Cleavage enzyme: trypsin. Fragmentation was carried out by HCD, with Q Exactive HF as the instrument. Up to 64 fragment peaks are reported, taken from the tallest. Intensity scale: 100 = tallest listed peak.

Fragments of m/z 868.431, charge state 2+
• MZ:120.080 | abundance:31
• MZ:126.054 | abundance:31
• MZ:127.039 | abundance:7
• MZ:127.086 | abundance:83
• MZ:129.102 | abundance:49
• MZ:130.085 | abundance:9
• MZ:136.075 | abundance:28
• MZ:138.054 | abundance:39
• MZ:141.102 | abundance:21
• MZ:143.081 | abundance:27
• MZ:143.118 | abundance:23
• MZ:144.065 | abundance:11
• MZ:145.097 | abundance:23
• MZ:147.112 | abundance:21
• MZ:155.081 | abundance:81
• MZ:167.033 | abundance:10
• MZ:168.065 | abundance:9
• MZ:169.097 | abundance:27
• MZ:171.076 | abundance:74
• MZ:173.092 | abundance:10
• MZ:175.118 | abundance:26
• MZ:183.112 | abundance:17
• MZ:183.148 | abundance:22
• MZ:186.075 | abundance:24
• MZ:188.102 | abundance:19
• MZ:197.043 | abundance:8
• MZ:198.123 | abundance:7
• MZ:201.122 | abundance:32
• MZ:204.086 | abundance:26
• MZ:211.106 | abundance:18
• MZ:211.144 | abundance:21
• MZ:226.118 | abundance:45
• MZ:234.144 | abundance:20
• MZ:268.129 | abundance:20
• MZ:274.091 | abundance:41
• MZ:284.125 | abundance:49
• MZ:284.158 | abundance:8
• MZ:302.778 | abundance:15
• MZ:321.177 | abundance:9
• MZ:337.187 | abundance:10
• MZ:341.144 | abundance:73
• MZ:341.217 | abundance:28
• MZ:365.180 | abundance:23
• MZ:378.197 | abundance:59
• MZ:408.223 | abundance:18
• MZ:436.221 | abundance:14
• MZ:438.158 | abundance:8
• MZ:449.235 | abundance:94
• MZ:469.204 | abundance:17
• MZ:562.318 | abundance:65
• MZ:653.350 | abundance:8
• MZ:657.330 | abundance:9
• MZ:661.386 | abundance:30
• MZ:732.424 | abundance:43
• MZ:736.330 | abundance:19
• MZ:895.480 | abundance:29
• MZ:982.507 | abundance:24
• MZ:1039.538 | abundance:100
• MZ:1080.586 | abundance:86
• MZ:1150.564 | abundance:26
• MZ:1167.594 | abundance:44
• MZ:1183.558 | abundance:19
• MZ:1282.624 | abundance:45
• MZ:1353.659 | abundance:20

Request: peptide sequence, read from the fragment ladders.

The precursor appears at m/z 868.431 with charge 2+; its neutral mass is 1734.847 Da.

y series from the C-terminal end, starting value H2O + H+ (19.018):
y1 147.112: +128.094 = K
y2 234.144: +87.032 = S
y3 321.177: +87.033 = S
y4 378.197: +57.020 = G
y5 449.235: +71.038 = A
y6 562.318: +113.083 = L/I
y7 661.386: +99.068 = V
y8 732.424: +71.038 = A
y9 895.480: +163.056 = Y
y11 1039.538: +144.058 = a gap that may be G + S (this step gives no order)
y12 1167.594: +128.056 = Q
y13 1282.624: +115.030 = D
y14 1353.659: +71.035 = A
MH+ - last y ion: 382.20 = an open gap

That gives [382.20 Da]ADQ[144.058 Da]YAVLAGSSK; these steps do not settle the rest. I and L are not distinguished.

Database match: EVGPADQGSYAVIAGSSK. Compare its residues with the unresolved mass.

- EVGP: calculated 382.185, observed 382.20
- GS: calculated 144.053, observed 144.058
The peptide's calculated mass is 1734.842 Da.

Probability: 99%
Explained peaks: 127.086 int(GP-CO) | 129.102 y1-H2O | 130.085 y1-NH3 | 136.075 imm(Y) | 141.102 int(PA-CO) | 147.112 y1 | 155.081 int(GP) | 169.097 int(PA) | 201.122 a2 | 211.106 b2-H2O | 226.118 int(GPA) | 234.144 y2 | 268.129 b3-H2O | 284.125 int(PAD) | 321.177 y3 | 341.144 int(GPAD) | 341.217 int(VIAG) | 365.180 b4-H2O | 378.197 y4 | 436.221 b5-H2O | 449.235 y5 | 469.204 int(PADQG) | 562.318 y6 | 661.386 y7 | 732.424 y8 | 736.330 b8-H2O | 895.480 y9 | 1039.538 y11 | 1150.564 y12-NH3 | 1167.594 y12 | 1282.624 y13 | 1353.659 y14